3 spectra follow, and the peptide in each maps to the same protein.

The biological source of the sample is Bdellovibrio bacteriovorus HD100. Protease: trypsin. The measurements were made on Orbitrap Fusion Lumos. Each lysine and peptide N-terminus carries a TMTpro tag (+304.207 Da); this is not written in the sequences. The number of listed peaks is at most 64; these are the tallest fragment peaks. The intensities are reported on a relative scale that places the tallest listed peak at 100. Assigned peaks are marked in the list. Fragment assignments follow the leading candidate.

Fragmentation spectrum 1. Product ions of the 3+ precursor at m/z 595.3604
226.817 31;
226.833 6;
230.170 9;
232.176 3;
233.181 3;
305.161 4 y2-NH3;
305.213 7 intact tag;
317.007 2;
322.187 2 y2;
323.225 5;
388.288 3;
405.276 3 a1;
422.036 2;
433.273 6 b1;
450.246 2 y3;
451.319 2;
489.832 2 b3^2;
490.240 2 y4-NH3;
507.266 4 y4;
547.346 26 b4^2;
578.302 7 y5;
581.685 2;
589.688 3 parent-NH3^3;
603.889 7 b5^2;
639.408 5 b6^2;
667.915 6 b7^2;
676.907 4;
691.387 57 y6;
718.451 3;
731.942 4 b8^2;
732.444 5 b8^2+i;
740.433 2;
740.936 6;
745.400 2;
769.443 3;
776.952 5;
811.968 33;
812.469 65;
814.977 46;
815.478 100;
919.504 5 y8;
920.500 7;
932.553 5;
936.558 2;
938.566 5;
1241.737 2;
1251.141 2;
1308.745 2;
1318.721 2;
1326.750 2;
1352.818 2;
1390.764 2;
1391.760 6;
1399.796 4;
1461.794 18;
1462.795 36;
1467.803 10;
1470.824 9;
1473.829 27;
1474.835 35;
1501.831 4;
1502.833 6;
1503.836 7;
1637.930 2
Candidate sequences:
  QKIDLAGQFR [almost certain]

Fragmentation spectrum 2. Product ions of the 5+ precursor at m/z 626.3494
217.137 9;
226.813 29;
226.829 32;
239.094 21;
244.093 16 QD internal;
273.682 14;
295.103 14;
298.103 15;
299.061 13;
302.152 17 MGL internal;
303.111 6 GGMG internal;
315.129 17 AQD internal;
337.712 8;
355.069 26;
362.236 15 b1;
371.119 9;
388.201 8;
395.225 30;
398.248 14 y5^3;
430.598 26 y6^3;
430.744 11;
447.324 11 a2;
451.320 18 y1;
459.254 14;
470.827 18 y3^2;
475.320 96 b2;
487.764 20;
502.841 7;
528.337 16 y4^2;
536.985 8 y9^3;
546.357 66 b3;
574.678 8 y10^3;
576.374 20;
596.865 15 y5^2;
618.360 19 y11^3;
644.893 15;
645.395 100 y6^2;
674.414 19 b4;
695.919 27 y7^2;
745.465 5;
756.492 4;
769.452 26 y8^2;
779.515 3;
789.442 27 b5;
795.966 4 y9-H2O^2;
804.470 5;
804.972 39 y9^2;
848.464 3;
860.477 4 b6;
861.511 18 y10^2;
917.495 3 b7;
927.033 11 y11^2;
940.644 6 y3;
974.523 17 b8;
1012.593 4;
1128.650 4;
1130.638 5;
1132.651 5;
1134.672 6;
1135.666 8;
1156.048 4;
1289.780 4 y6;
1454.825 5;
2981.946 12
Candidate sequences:
  GIAQDAGGMGLMIAFTPHDGKK [almost certain]

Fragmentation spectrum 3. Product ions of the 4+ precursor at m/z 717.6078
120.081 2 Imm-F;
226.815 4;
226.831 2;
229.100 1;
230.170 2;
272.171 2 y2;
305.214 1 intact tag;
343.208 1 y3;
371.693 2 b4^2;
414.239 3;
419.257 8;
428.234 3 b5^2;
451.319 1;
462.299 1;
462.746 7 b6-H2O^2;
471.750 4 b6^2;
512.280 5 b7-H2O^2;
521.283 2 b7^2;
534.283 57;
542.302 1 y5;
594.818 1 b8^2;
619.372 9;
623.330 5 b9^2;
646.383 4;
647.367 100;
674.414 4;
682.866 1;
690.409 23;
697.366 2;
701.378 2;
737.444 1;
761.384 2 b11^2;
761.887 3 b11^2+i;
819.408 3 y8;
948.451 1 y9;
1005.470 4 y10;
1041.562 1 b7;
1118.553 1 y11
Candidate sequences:
  HEGNISVFGFEPMLGEGGYQAAPR [almost certain]

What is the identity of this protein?
Acetylornithine/succinyldiaminopimelate aminotransferase (argD, Q6MRF9).

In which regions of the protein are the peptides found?
QKIDLAGQFR (49-58), HEGNISVFGFEPMLGEGGYQAAPR (236-259), GIAQDAGGMGLMIAFTPHDGKK (382-403).

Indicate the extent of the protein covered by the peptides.
Coverage by residue: 56 of 458 (12%).